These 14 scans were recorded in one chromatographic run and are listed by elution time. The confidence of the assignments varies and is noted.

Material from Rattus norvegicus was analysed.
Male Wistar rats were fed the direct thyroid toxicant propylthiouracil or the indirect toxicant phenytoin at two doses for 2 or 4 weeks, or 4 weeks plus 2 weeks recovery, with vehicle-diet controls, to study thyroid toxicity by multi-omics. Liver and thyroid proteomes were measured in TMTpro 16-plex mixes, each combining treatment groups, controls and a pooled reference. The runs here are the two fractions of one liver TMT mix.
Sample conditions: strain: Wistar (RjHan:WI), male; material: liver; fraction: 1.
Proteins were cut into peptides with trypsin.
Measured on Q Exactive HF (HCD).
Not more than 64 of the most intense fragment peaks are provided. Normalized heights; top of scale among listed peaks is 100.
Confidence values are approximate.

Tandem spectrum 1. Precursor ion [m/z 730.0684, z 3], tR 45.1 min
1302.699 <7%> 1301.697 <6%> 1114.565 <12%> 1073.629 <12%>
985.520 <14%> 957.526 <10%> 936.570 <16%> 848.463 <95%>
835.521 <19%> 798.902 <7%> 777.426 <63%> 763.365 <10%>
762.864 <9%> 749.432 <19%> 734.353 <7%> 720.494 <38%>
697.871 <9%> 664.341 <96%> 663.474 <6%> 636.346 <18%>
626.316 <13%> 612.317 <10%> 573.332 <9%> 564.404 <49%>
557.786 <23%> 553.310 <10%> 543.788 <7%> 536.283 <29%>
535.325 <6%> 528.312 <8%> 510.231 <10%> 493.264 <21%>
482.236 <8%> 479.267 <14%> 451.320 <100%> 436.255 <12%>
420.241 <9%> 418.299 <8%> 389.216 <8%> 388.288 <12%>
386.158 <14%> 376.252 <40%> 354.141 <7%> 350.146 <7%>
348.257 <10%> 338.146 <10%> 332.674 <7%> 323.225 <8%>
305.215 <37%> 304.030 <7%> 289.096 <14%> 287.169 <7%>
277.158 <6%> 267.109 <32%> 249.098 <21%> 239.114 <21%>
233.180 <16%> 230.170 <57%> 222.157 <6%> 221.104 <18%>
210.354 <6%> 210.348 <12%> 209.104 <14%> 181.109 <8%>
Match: [TMTpro]-AC[Carbamidomethyl]QIAHEHTDGVIK[TMTpro] with an M+1 precursor
Estimated probability: 99%
Interpreted peaks:
451.320	y1
664.341	b3
848.463	b5
777.426	b4
564.404	y2
376.252	b1
720.494	y4
305.215	tag ion
267.109	internal-HE
536.283	b2
557.786	b7(2+)
239.114	internal-HT
249.098	internal-HE-H2O
493.264	b6(2+)
749.432	a4
835.521	y5
221.104	internal-HT-H2O
636.346	a3
936.570	y6
289.096	internal-C[Carbamidomethyl]Q
209.104	internal-AH
985.520	b6
626.316	b8(2+)
1073.629	y7
1114.565	b7
348.257	a1
957.526	a6
338.146	internal-AHE
763.365	b11(2+) isotope
762.864	b11(2+)
181.109	internal-AH-CO
528.312	y7-H2O(2+)
354.141	internal-HTD
734.353	b10(2+)
663.474	y3

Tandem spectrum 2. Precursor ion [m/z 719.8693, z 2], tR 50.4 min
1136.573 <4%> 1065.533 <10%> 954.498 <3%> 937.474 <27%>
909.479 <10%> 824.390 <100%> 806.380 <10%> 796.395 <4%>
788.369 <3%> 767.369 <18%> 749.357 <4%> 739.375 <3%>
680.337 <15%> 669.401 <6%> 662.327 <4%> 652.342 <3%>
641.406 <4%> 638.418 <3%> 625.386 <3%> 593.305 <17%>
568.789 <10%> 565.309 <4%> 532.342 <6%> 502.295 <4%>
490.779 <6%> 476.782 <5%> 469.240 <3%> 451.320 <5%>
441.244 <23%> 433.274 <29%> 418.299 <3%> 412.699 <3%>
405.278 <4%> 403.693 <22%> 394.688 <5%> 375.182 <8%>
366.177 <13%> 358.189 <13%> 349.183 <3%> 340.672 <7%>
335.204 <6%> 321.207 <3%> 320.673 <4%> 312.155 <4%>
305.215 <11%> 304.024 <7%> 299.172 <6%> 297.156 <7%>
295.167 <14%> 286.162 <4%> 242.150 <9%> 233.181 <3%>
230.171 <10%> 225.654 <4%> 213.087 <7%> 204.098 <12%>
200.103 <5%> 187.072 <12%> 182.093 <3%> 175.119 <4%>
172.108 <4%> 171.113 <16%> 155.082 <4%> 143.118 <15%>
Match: [TMTpro]-QC[Carbamidomethyl]SSGLQAVAN
Estimated probability: 99%
Interpreted peaks:
824.390	b5
433.274	b1
937.474	b6
767.369	b4
593.305	b2
171.113	internal-GL
143.118	internal-GL-CO
680.337	b3
187.072	y2-NH3
204.098	y2
305.215	tag ion
806.380	b5-H2O
909.479	a6
1065.533	b7
242.150	internal-LQ
299.172	internal-GLQ
200.103	internal-QA
749.357	b4-H2O
405.278	a1
565.309	a2
662.327	b3-H2O
796.395	a5
1136.573	b8
172.108	internal-QA-CO
739.375	a4
652.342	a3

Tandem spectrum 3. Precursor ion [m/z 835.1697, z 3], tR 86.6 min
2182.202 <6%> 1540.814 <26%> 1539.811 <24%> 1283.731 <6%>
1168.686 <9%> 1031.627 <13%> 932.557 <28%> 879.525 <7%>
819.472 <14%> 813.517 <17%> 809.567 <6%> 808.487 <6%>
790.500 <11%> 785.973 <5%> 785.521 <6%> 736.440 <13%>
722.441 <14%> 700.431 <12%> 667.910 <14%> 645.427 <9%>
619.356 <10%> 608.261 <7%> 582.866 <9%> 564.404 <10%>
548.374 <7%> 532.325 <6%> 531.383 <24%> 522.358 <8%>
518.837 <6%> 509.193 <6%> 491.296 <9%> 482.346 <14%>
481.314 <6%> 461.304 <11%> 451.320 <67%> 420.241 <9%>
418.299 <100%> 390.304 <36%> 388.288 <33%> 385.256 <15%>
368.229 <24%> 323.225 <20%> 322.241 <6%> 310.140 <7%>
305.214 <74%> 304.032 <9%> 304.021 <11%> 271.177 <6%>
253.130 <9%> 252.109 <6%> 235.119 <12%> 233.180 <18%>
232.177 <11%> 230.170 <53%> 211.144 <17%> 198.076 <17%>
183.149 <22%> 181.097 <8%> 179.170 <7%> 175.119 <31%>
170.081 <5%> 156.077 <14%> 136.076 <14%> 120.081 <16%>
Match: [TMTpro]-IIK[TMTpro]PC[Carbamidomethyl]NHVLSLSFPIR with an M+1 precursor
Estimated probability: 99%
Interpreted peaks:
418.299	b1
305.214	tag ion
390.304	a1
175.119	y1
932.557	y8
1540.814	y13 isotope
368.229	y3-NH3
531.383	b2
1539.811	y13
120.081	immonium F
385.256	y3
819.472	y7
482.346	b3(2+)
667.910	b6(2+)
1031.627	y9
736.440	b7(2+)
619.356	y5
1168.686	y10
522.358	b4-NH3(2+)
608.261	internal-PC[Carbamidomethyl]NHV
509.193	internal-PC[Carbamidomethyl]NH
271.177	y2-NH3
532.325	y4
785.973	b8(2+)

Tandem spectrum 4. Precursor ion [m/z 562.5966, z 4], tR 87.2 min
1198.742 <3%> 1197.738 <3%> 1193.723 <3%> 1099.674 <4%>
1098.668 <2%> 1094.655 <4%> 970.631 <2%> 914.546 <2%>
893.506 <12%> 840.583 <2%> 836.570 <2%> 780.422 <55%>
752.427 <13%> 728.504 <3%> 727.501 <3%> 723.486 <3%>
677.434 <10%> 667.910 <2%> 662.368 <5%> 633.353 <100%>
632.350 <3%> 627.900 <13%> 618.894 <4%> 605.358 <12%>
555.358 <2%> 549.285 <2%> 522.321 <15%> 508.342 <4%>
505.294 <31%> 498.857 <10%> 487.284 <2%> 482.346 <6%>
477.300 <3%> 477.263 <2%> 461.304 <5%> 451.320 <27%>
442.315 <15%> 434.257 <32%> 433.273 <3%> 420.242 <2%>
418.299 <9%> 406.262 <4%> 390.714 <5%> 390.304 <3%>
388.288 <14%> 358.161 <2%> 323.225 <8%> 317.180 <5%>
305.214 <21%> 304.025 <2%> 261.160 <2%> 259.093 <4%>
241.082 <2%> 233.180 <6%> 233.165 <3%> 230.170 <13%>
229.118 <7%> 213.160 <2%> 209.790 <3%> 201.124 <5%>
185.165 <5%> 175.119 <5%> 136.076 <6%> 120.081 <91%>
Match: [TMTpro]-EAQFLVEELK[TMTpro]K[TMTpro] with an M+1 precursor
Estimated probability: 99%
Interpreted peaks:
633.353	b3
120.081	immonium F
780.422	b4
434.257	b1
505.294	b2
451.320	y1
305.214	tag ion
442.315	y2(2+)
752.427	a4
627.900	y5(2+)
605.358	a3
893.506	b5
498.857	y3(2+)
677.434	y6(2+)
229.118	internal-VE
201.124	internal-VE-CO
185.165	internal-LV-CO
259.093	internal-EE
618.894	y5-H2O(2+)
406.262	a1
233.165	internal-FL-CO
477.300	a2
487.284	b2-H2O
213.160	internal-LV
241.082	internal-EE-H2O
261.160	internal-FL
358.161	internal-VEE

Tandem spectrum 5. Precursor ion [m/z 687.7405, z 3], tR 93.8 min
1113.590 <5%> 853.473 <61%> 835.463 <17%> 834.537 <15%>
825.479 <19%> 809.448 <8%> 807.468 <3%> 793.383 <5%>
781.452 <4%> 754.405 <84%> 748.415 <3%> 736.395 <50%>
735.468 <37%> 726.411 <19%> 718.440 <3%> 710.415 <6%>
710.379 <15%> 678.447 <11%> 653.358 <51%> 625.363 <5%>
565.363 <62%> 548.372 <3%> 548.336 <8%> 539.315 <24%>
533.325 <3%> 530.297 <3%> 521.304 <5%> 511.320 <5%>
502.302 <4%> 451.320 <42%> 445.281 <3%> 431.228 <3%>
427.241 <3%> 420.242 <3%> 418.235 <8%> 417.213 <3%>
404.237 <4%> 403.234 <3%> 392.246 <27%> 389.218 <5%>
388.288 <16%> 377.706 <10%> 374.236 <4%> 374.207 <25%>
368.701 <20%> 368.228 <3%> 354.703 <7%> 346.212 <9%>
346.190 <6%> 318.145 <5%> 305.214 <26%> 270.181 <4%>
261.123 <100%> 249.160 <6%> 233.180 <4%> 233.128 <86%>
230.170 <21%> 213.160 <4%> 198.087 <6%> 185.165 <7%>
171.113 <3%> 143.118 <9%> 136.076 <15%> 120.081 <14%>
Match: [TMTpro]-SFNTVPYIVGINK[TMTpro] with an M+1 precursor
Estimated probability: 99%
Interpreted peaks:
261.123	internal-PY
233.128	internal-PY-CO
754.405	b4
565.363	y2
853.473	b5
653.358	b3
736.395	b4-H2O
451.320	y1
735.468	y4
392.246	b1
305.214	tag ion
374.207	internal-PYI
539.315	b2
825.479	a5
726.411	a4
835.463	b5-H2O
834.537	y5
136.076	immonium Y
120.081	immonium F
678.447	y3
143.118	internal-GI-CO
548.336	y2-NH3
185.165	internal-IV-CO
625.363	a3
511.320	a2
1113.590	b7
521.304	b2-H2O
270.181	internal-IVG
213.160	internal-IV
171.113	internal-GI
718.440	y4-NH3
530.297	internal-PYIVG

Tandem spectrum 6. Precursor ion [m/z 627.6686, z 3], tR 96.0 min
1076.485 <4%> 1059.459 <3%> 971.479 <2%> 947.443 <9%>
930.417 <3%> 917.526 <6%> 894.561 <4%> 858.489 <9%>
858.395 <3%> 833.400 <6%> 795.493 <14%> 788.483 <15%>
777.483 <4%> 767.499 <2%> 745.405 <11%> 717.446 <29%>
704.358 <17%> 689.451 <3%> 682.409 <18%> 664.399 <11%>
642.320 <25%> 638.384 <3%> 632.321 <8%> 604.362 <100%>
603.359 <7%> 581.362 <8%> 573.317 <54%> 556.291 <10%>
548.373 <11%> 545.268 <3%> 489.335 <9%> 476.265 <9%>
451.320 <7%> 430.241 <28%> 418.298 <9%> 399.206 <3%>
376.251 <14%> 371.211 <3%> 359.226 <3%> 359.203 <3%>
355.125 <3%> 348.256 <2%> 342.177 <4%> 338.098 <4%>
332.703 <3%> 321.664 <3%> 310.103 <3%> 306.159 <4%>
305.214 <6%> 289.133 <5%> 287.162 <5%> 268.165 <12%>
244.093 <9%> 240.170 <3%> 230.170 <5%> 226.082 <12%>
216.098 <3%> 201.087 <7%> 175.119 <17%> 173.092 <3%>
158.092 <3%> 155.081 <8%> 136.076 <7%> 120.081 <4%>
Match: [TMTpro]-VEALQSGGGQERGMR with an M+2 precursor
Estimated probability: 80%
Interpreted peaks:
604.362	b3
717.446	b4
175.119	y1
947.443	y9
833.400	y7
305.214	tag ion
289.133	y2-NH3
306.159	y2
689.451	a4
158.092	y1-NH3
930.417	y9-NH3

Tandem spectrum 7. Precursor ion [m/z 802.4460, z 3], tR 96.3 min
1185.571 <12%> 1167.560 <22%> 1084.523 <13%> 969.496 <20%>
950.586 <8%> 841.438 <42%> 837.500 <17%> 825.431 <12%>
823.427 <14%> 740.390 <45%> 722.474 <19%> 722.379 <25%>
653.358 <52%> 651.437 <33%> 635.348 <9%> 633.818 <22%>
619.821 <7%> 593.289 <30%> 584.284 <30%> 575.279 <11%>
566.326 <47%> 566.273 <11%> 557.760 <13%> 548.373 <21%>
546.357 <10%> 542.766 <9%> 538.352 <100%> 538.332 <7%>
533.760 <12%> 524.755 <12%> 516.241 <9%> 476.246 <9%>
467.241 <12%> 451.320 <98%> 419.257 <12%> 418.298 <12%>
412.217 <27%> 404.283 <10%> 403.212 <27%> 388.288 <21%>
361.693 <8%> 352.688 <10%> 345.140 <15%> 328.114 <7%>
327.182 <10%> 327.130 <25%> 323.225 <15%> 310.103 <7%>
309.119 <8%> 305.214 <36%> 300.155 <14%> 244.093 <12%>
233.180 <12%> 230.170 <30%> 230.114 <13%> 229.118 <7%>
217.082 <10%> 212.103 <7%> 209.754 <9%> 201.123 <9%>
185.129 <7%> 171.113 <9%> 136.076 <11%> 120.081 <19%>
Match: [TMTpro]-GGFSSTQDTVVALDALSK[TMTpro] with an M+1 precursor
Estimated probability: 99%
Interpreted peaks:
538.352	y2
451.320	y1
653.358	b4
566.326	b3
740.390	b5
841.438	b6
305.214	tag ion
651.437	y3
722.379	b5-H2O
327.130	internal-TQD-H2O
1167.560	b9-H2O
969.496	b7
722.474	y4
120.081	immonium F
837.500	y5
345.140	internal-TQD
300.155	internal-ALD
823.427	b6-H2O
1084.523	b8
230.114	internal-TQ
244.093	internal-QD
419.257	b2
1185.571	b9
217.082	internal-DT
635.348	b4-H2O
201.123	internal-TV
171.113	internal-VA
950.586	y6
538.332	a3
185.129	internal-AL
212.103	internal-TQ-H2O
229.118	internal-LD

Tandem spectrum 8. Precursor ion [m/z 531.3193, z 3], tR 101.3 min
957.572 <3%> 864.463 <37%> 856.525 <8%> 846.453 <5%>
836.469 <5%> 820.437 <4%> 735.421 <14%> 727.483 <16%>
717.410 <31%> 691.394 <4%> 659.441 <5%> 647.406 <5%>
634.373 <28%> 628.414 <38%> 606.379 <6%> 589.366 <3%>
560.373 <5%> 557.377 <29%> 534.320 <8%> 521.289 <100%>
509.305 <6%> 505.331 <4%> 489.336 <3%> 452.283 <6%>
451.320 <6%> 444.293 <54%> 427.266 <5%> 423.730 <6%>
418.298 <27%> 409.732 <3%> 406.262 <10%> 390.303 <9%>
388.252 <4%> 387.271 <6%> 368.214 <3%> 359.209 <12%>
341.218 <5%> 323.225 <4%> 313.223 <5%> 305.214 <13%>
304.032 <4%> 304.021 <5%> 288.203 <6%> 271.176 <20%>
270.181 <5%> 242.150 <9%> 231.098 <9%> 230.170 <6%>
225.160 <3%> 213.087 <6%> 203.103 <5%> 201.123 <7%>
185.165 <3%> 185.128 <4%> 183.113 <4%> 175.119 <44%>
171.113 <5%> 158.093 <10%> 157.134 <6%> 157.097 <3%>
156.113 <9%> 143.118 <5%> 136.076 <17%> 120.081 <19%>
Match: [TMTpro]-TDITEVALGVLR with an M+1 precursor
Estimated probability: 99%
Interpreted peaks:
521.289	b2
444.293	y4
175.119	y1
628.414	y6
864.463	b5
717.410	b4-H2O
557.377	y5
634.373	b3
271.176	y2-NH3
727.483	y7
735.421	b4
305.214	tag ion
406.262	b1
158.093	y1-NH3
231.098	internal-TE
242.150	internal-ALG
856.525	y8
213.087	internal-TE-H2O
288.203	y2
606.379	a3
157.134	internal-AL-CO
387.271	y3
270.181	internal-LGV
143.118	internal-VA-CO
427.266	y4-NH3
836.469	a5
846.453	b5-H2O
203.103	internal-TE-CO
171.113	internal-VA
341.218	internal-VALG
185.128	internal-AL
957.572	y9
157.097	internal-GV

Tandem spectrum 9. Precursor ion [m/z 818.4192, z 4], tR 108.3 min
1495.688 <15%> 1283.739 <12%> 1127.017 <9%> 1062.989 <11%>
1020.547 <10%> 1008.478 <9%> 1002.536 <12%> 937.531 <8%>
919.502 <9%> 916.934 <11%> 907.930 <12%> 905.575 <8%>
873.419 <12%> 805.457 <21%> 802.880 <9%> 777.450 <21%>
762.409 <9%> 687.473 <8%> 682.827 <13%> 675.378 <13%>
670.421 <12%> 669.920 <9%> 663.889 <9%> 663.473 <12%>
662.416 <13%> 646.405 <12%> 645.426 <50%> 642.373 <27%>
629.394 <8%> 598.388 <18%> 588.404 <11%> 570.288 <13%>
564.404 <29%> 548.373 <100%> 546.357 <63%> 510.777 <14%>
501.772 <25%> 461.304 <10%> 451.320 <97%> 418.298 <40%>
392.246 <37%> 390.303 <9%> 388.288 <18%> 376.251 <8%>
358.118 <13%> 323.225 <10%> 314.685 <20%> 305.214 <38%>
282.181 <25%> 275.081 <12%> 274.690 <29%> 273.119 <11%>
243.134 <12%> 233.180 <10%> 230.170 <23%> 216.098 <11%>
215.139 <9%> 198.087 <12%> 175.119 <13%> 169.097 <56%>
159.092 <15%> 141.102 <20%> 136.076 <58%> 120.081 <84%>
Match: [TMTpro]-SPWSMDENLMHISYEAGILENPK[TMTpro] with an M+1 precursor
Estimated probability: 99%
Interpreted peaks:
548.373	y2
451.320	y1
136.076	immonium Y
305.214	tag ion
392.246	b1
274.690	y2(2+)
159.092	immonium W
1495.688	b10
675.378	b3
662.416	y3
907.930	b13-H2O(2+)
873.419	b12(2+)
916.934	b13(2+)
1062.989	b15(2+)
461.304	a2
762.409	b4
1008.478	b6
1127.017	b17(2+)

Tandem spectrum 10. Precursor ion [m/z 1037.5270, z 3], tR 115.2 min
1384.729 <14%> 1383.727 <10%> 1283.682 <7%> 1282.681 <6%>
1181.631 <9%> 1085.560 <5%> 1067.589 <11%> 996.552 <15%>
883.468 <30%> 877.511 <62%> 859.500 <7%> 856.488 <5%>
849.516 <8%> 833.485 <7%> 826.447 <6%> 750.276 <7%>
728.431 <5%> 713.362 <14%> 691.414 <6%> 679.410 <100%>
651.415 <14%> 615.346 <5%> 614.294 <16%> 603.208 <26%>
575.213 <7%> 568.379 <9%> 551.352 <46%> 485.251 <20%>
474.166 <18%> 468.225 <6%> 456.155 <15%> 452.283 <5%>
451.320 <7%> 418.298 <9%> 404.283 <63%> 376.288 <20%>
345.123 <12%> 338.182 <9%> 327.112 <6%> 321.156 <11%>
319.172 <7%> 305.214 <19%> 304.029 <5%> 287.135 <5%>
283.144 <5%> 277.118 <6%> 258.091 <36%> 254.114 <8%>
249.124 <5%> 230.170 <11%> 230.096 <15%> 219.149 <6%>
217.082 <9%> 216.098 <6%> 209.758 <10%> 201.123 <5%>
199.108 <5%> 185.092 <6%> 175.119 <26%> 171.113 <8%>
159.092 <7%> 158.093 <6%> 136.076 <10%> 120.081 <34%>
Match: [TMTpro]-VFQPTPC[Carbamidomethyl]SEEFVTTNALGLVEFYR with an M+2 precursor
Estimated probability: 99%
Interpreted peaks:
679.410	b3
404.283	b1
877.511	b5
551.352	b2
258.091	internal-PC[Carbamidomethyl]
120.081	immonium F
883.468	y7
603.208	internal-PC[Carbamidomethyl]SEE
175.119	y1
376.288	a1
485.251	y3
305.214	tag ion
474.166	internal-PC[Carbamidomethyl]SE
614.294	y4
230.096	internal-PC[Carbamidomethyl]-CO
996.552	y8
651.415	a3
1384.729	y12 isotope
713.362	y5
345.123	internal-PC[Carbamidomethyl]S
321.156	y2-NH3
1067.589	y9
1383.727	y12
136.076	immonium Y
217.082	internal-SE
338.182	y2
1181.631	y10
171.113	internal-LG
849.516	a5
1283.682	y11 isotope
859.500	b5-H2O
750.276	internal-PC[Carbamidomethyl]SEEF
1282.681	y11
327.112	internal-PC[Carbamidomethyl]S-H2O
158.093	y1-NH3
826.447	y6
468.225	y3-NH3
216.098	internal-TN
277.118	internal-EF
199.108	internal-PT
249.124	internal-EF-CO
287.135	internal-TNA
201.123	internal-VT

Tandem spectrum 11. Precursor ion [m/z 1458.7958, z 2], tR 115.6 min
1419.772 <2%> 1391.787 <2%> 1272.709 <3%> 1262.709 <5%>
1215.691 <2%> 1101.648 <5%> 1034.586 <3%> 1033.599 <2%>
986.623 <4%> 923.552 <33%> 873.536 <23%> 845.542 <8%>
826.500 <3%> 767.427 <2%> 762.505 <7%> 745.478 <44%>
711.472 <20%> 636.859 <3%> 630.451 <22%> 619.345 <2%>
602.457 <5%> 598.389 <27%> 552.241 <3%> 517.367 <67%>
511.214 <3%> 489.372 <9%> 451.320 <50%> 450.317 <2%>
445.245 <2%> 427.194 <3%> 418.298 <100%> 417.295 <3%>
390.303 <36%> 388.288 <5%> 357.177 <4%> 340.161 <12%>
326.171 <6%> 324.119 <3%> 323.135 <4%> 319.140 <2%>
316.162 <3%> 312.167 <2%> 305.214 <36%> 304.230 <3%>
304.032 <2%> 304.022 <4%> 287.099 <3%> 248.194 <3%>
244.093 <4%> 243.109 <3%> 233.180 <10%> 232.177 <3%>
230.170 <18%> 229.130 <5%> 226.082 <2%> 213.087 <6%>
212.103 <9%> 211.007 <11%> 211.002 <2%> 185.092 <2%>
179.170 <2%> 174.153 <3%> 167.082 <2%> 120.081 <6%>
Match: [TMTpro]-LVIDQIDNGFFSPNQPDLFK[TMTpro] with an M+1 precursor
Estimated probability: 99%
Interpreted peaks:
418.298	b1
517.367	b2
451.320	y1
745.478	b4
305.214	tag ion
390.303	a1
923.552	y5
598.389	y2
873.536	b5
630.451	b3
711.472	y3
340.161	internal-PNQ
489.372	a2
212.103	internal-PN
845.542	a5
326.171	internal-PDL
120.081	immonium F
213.087	internal-PD
1262.709	y8
602.457	a3
1101.648	b7
986.623	b6
244.093	internal-DQ
357.177	internal-IDQ
552.241	internal-PNQPD
1034.586	y6-NH3
287.099	internal-DNG
1272.709	b9
826.500	y4
243.109	internal-NQ
427.194	internal-SPNQ
1215.691	b8
1419.772	b10
319.140	internal-NGF
1033.599	y6-H2O
1391.787	a10
167.082	internal-SP-H2O
185.092	internal-SP

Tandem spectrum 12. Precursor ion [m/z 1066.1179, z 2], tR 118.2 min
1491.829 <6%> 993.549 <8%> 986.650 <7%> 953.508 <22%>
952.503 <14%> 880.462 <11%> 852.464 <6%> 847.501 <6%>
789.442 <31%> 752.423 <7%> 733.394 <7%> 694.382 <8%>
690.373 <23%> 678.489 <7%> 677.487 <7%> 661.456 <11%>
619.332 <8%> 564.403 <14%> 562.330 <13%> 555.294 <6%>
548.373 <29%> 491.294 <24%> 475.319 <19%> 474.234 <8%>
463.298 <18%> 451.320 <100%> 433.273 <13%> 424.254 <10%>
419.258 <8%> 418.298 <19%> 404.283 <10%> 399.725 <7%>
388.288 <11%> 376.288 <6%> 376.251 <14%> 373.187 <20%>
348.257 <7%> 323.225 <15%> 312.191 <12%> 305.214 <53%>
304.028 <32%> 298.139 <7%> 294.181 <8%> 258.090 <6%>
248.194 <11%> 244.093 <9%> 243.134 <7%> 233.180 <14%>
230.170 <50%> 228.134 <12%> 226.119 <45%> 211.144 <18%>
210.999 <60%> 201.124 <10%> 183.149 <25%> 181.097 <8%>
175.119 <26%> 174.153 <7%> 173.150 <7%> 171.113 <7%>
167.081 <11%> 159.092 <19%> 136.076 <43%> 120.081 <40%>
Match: [TMTpro]-WAGGGFLSTVGDLLK[TMTpro] with an M+2 precursor
Estimated probability: 99%
Interpreted peaks:
451.320	y1
305.214	tag ion
120.081	immonium F
491.294	b1
159.092	immonium W
463.298	a1
564.403	y2
562.330	b2
880.462	b6
993.549	b7
678.489	y3 isotope
733.394	b5
677.487	y3
852.464	a6

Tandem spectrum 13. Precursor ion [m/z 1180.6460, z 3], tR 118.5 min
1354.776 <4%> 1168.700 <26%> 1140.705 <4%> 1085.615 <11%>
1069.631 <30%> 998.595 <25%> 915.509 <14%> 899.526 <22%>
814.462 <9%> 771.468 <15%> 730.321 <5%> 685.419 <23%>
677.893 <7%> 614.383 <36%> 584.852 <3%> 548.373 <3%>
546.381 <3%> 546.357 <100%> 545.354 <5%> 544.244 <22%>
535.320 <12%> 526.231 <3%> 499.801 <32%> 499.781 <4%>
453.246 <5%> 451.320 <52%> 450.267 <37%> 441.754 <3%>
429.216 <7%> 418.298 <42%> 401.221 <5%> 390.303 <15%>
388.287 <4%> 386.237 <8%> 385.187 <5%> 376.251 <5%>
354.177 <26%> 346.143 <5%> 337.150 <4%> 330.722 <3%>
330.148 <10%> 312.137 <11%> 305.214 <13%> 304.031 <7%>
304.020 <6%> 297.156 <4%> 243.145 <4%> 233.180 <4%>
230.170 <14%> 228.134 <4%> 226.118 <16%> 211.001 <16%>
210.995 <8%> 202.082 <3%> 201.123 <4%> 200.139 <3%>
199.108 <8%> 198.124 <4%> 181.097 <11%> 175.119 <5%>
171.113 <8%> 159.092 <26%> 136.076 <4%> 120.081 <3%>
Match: [TMTpro]-IQPQQVAVWPTMVDINSLEGLTEAYK[TMTpro] with an M+1 precursor
Estimated probability: 98%
Interpreted peaks:
546.357	b2
451.320	y1
418.298	b1
614.383	y2
1069.631	b7
354.177	internal-QPQ
1168.700	b8
159.092	immonium W
998.595	b6
685.419	y3
544.244	internal-PTMVD
899.526	b5
226.118	internal-QP
771.468	b4
390.303	a1
915.509	y5
305.214	tag ion
1085.615	y7
312.137	internal-PTM-H2O
181.097	internal-PT-H2O
330.148	internal-PTM
814.462	y4
199.108	internal-PT
171.113	internal-VA
429.216	internal-PTMV
385.187	internal-WPT
453.246	internal-PQQV
346.143	internal-MVD
201.123	internal-SL
136.076	immonium Y
1140.705	a8
198.124	internal-QP-CO
1354.776	b9
228.134	internal-QV
202.082	internal-NS
200.139	internal-QV-CO

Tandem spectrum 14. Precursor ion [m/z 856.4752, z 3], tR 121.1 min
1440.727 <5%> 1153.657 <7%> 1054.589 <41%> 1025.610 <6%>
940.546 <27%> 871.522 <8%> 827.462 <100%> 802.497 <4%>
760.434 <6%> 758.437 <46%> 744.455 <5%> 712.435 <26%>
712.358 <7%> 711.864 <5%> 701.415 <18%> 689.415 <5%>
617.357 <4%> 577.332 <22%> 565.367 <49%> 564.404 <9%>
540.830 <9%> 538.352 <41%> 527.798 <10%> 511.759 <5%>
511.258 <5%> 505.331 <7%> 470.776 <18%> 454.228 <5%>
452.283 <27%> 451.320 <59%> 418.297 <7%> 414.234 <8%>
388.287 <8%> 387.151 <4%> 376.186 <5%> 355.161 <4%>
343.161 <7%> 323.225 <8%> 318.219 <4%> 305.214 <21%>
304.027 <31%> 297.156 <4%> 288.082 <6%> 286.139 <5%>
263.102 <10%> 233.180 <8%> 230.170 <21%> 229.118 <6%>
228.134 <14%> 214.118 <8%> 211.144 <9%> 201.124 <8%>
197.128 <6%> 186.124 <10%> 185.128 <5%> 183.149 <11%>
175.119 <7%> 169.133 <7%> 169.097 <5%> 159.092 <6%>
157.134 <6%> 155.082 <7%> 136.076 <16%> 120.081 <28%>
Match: [TMTpro]-FLFDLNVDDGLAALGYSK[TMTpro] with an M+1 precursor
Estimated probability: 99%
Interpreted peaks:
827.462	b4
451.320	y1
565.367	b2
758.437	y4
538.352	y2
1054.589	b6
120.081	immonium F
452.283	b1
940.546	b5
712.435	b3
305.214	tag ion
701.415	y3
136.076	immonium Y
228.134	internal-LN
186.124	internal-NV-CO
263.102	internal-FD
201.124	internal-DL-CO
871.522	y5
214.118	internal-NV
1153.657	b7
343.161	internal-DLN
229.118	internal-DL
157.134	internal-LA-CO
288.082	internal-DDG
185.128	internal-LA
286.139	internal-DGL
1440.727	b10
376.186	internal-LFD
387.151	internal-VDDG